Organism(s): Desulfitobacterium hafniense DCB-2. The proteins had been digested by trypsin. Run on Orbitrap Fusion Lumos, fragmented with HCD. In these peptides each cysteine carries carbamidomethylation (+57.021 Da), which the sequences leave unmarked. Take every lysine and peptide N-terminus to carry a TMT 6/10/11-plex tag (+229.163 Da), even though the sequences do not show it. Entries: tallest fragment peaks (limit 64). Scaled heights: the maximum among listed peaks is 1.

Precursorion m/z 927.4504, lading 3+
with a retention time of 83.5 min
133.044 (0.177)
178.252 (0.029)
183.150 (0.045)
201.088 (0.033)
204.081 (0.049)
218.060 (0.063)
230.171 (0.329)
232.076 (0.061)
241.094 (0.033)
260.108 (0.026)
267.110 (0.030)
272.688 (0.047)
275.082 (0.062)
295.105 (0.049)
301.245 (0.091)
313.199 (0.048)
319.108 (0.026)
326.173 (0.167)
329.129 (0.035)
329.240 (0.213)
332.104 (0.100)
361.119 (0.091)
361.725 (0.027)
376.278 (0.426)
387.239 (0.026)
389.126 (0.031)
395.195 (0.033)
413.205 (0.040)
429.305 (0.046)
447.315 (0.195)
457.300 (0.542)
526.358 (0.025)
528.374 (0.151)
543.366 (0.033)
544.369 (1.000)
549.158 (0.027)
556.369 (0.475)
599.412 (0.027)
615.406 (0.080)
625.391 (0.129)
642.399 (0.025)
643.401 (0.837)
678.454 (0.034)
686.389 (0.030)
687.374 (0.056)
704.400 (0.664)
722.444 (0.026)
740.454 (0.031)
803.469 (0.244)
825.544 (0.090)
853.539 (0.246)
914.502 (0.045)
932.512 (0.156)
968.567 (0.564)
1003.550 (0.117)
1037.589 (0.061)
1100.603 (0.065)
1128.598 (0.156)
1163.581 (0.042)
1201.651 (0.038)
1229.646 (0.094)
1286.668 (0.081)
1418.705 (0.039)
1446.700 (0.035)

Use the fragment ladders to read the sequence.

Precursor (3+) at m/z 927.4504: neutral mass 2779.329 Da.

y ions, from the C-terminus, starting at water plus a proton (19.018):
y1 376.278: +357.260 = K(+229.16)
y2 447.315: +71.037 = A
y3 544.369: +97.054 = P
y4 704.400: +160.031 = C(+57.02)
y5 803.469: +99.069 = V
y6 932.512: +129.043 = E
y7 1003.550: +71.038 = A
y8 1163.581: +160.031 = C(+57.02)
Last y -> MH+ (whole peptide): 1616.76 = a gap, left open

Here is the b series, read from the N-terminus and starting from a proton (1.007):
b1 329.240: +328.233 = V with the terminal +229.16
b2 457.300: +128.060 = Q
b3 556.369: +99.069 = V
b4 643.401: +87.032 = S
b5 740.454: +97.053 = P
b6 853.539: +113.085 = L/I
b7 968.567: +115.028 = D
b8 1128.598: +160.031 = C(+57.02)
b9 1229.646: +101.048 = T
b10 1286.668: +57.022 = G
b11 1446.700: +160.032 = C(+57.02)

The complement of y 1163.581 lies 171.06 from b 1446.700: maybe G + N; order not shown

Together the steps give VQVSPLDCTGC<171.06>CAEVCPAK, with each open stretch written as its mass. L stands for leucine or isoleucine, which have the same mass.

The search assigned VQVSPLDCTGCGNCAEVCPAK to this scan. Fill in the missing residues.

Gap 171.06 -> GN (171.064)
Whole peptide: calculated 2779.317 Da, measured 2779.329.

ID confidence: 0.99
Annotated peaks: 133.044 -> Imm-C(cam), 201.088 -> internal AE, 204.081 -> internal CA-28, 218.060 -> internal GC, 230.171 -> cleaved tag, 232.076 -> internal CA, 260.108 -> internal VC, 272.688 -> y3^2, 275.082 -> internal NC, 301.245 -> a1, 319.108 -> internal CTG, 326.173 -> internal PLD, 329.129 -> internal CPA, 329.240 -> b1, 332.104 -> internal CGN, 361.119 -> internal CAE, 376.278 -> y1, 389.126 -> internal GCGN, 413.205 -> internal SPLD, 429.305 -> a2, 447.315 -> y2, 457.300 -> b2, 526.358 -> y3-18, 528.374 -> a3, 544.369 -> y3, 556.369 -> b3, 615.406 -> a4, 625.391 -> b4-18, 643.401 -> b4, 686.389 -> y4-18, 687.374 -> y4-17, 704.400 -> y4, 722.444 -> b5-18, 740.454 -> b5, 803.469 -> y5, 825.544 -> a6, 853.539 -> b6, 914.502 -> y6-18, 932.512 -> y6, 968.567 -> b7, 1003.550 -> y7, 1100.603 -> a8, 1128.598 -> b8, 1163.581 -> y8, 1201.651 -> a9, 1229.646 -> b9, 1286.668 -> b10, 1418.705 -> a11, 1446.700 -> b11